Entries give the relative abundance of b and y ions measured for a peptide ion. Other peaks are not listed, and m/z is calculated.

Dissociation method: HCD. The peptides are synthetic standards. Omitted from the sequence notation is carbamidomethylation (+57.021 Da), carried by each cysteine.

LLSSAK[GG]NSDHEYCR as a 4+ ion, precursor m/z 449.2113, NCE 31
175.119:1300[y1]  227.175:3899[b2]  335.150:1300[y2]  382.661:3501[y5^2]  440.174:1300[y6^2]  441.523:500[y9^3]  465.202:1800[y10^3]  483.690:3401[y7^2]
494.213:2300[y11^3]  498.213:6000[y3]  523.223:3798[y12^3]  540.712:9999[y8^2]  560.918:500[y13^3]  627.255:5097[y4]  661.781:6298[y9^2]  697.299:7597[y10^2]
740.815:5898[y11^2]  764.314:3000[y5]  784.331:5000[y12^2]  879.341:1200[y6]  966.373:1600[y7]  1080.416:2300[y8]

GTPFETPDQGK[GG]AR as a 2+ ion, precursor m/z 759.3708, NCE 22
175.119:100[y1]  246.156:200[y2]  403.198:200[b4]  493.754:100[y8^2]  532.240:500[b5]  545.315:200[y4]  558.276:100[y9^2]  633.288:900[b6]
673.374:300[y5]  680.336:9999[y11^2]  730.860:100[y12^2]  788.401:200[y6]  885.454:3601[y7]  986.501:1800[y8]  1115.544:800[y9]  1262.612:300[y10]
1359.665:100[y11]

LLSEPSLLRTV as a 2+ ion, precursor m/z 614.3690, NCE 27
219.134:200[y2]  227.175:3100[b2]  314.207:900[b3]  375.235:400[y3]  393.248:2300[y7^2]  443.250:900[b4]  457.769:100[y8^2]  488.319:400[y4]
555.830:100[b10^2]  557.827:200[y10^2]  601.403:200[y5]  688.435:500[y6]  785.488:9999[y7]  914.531:900[y8]  1001.563:7402[y9]  1009.604:300[b9]
1114.647:500[y10]

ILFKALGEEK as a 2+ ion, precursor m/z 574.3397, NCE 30
147.113:3703[y1]  227.175:6293[b2]  374.244:741[b3]  387.721:1111[y7^2]  461.256:7778[y8^2]  462.219:1852[y4]  517.798:6293[y9^2]  573.376:741[b5]
575.304:2221[y5]  646.341:7035[y6]  686.460:741[b6]  774.436:4074[y7]  872.524:1111[b8]  921.504:9999[y8]  1001.567:741[b9]  1034.588:1482[y9]

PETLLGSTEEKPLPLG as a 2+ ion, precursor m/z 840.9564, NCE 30
189.123:500[y2]  227.103:2900[b2]  286.176:9999[y3]  328.150:7997[b3]  399.260:300[y4]  441.234:7299[b4]  496.313:1800[y5]  554.318:3000[b5]
611.340:1000[b6]  624.408:1300[y6]  641.830:200[b12^2]  677.385:200[y13^2]  698.372:1700[b7]  746.898:300[b14^2]  753.451:1200[y7]  799.420:100[b8]
803.440:300[b15^2]  882.493:800[y8]  928.462:400[b9]  983.541:1400[y9]  1057.505:500[b10]  1070.573:1600[y10]  1127.594:8197[y11]  1185.600:300[b11]
1240.678:3701[y12]  1282.652:200[b12]  1353.762:1100[y13]  1395.737:1800[b13]

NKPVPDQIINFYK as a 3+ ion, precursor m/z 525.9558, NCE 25
147.113:1100[y1]  243.145:1100[b2]  268.663:300[b5^2]  310.176:1000[y2]  326.177:1000[b6^2]  342.689:900[y5^2]  390.206:2099[b7^2]  399.231:700[y6^2]
439.266:4499[b4]  446.748:1000[b8^2]  457.245:800[y3]  463.261:200[y7^2]  569.301:2400[y9^2]  571.287:3501[y4]  633.846:200[b11^2]  651.346:1899[b6]
667.361:800[y11^2]  684.372:9999[y5]  731.409:100[y12^2]  779.405:5400[b7]  797.456:4199[y6]  892.489:1000[b8]  925.514:700[y7]  1040.541:500[y8]
1137.594:400[y9]

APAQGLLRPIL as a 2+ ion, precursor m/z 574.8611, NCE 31
132.102:400[y1]  169.097:4399[b2]  240.134:1500[b3]  342.239:900[y3]  368.193:1200[b4]  404.245:400[b8^2]  452.772:300[b9^2]  455.298:500[y8^2]
498.340:1600[y4]  509.314:500[b10^2]  538.298:300[b6]  539.343:5200[y10^2]  611.424:2500[y5]  724.508:1500[y6]  781.529:9999[y7]  807.484:1000[b8]
909.588:5898[y8]  980.625:7997[y9]  1077.678:400[y10]

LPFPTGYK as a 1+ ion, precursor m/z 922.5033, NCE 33
147.113:1700[y1]  211.144:1500[b2]  310.176:3100[y2]  358.213:1400[b3]  367.198:1400[y3]  455.265:1100[b4]  468.245:1000[y4]  565.298:9999[y5]
712.366:1600[y6]  776.398:500[b7]  809.419:1899[y7]

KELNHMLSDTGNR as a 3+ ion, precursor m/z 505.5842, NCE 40
175.119:4199[y1]  224.119:600[y4^2]  243.140:300[b4^2]  258.145:200[b2]  289.162:2099[y2]  311.669:2400[b5^2]  346.183:1100[y3]  377.189:400[b6^2]
447.231:9999[y4]  485.272:1100[b4]  515.740:800[y9^2]  562.258:1999[y5]  572.762:300[y10^2]  622.331:4799[b5]  649.290:7997[y6]  753.371:400[b6]
762.374:7299[y7]  893.415:3100[y8]  1030.474:400[y9]  1144.516:200[y10]

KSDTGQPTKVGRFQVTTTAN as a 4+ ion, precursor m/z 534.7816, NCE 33
133.061:9999[y1]  204.098:900[y2]  216.134:200[b2]  309.148:100[b6^2]  331.161:300[b3]  408.198:200[b8^2]  468.253:200[b13^3]  510.939:400[b14^3]
521.780:200[b10^2]  543.962:600[b15^3]  568.972:100[y16^3]  577.644:1100[b16^3]  597.317:200[y11^2]  611.327:400[b17^3]  617.289:800[b6]  628.341:200[b12^2]
645.009:200[b18^3]  701.875:500[b13^2]  765.905:300[b14^2]  815.439:600[b15^2]  865.963:400[b16^2]  916.487:300[b17^2]  967.010:200[b18^2]

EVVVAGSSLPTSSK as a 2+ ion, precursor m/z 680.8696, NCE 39
147.113:300[y1]  229.118:8300[b2]  234.145:600[y2]  321.177:1899[y3]  328.187:3200[b3]  422.225:700[y4]  427.255:400[b4]  519.277:9999[y5]
632.361:600[y6]  719.393:500[y7]  806.425:400[y8]  863.447:1400[y9]  934.484:1700[y10]  1033.552:600[y11]  1132.621:200[y12]

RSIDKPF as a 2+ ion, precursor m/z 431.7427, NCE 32
166.086:200[y1]  263.139:9999[y2]  349.203:2099[b6^2]  357.224:900[b3]  391.234:200[y3]  472.251:8798[b4]  600.346:8998[b5]

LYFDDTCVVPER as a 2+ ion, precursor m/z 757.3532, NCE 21
175.119:600[y1]  277.155:3401[b2]  401.214:9999[y3]  424.223:700[b3]  500.283:2400[y4]  539.250:500[b4]  599.351:600[y5]  619.280:2300[y10^2]
654.277:600[b5]  700.811:800[y11^2]  759.382:800[y6]  860.429:600[y7]  975.456:600[y8]  1014.424:700[b8]  1090.483:1200[y9]  1113.492:1999[b9]
1237.552:2500[y10]